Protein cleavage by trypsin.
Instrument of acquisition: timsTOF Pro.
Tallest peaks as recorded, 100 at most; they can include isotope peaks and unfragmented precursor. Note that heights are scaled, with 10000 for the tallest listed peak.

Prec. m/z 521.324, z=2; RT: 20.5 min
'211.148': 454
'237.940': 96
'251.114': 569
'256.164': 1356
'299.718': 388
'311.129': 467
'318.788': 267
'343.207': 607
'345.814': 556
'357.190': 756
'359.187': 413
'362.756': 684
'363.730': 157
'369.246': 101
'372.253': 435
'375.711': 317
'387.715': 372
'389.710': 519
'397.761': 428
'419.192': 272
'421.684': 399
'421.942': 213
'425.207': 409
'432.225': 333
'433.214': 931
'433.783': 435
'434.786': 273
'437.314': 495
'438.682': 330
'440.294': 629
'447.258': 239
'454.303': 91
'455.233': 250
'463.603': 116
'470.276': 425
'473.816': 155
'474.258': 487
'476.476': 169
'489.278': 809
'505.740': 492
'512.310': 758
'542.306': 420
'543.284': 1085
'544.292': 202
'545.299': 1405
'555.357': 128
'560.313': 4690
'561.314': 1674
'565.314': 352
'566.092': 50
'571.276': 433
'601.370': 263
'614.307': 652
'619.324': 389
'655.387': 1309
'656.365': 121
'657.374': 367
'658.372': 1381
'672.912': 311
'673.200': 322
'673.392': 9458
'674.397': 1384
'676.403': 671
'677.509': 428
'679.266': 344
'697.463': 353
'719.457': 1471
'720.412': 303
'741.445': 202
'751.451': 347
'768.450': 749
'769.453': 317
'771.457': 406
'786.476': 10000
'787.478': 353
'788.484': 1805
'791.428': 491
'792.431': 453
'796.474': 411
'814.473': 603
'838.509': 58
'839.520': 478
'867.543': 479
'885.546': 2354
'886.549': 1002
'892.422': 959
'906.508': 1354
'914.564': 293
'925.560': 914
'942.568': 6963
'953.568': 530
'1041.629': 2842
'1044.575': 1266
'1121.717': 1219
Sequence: VGVLIAERGK - confident
Chemical formula: C46H84N14O13
Bonds covered: 7 of 9
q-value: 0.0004
Observed mass: 1040.633 Da
Ions assigned:
b3	256.164
y3-NH3	343.207
b4	369.246
y4	489.278
parent-H2O^2+	512.310
y5-H2O	542.306
y5-NH3	543.284
y5-NH3 13C	544.292
y5	560.313
y5 13C	561.314
y6-H2O	655.387
y6-NH3	656.365
y6	673.392
y6 13C	674.397
y7	786.476
y7 13C	787.478
b8	838.509
y8-H2O	867.543
y8	885.546
y8 13C	886.549
y9	942.568
parent	1041.629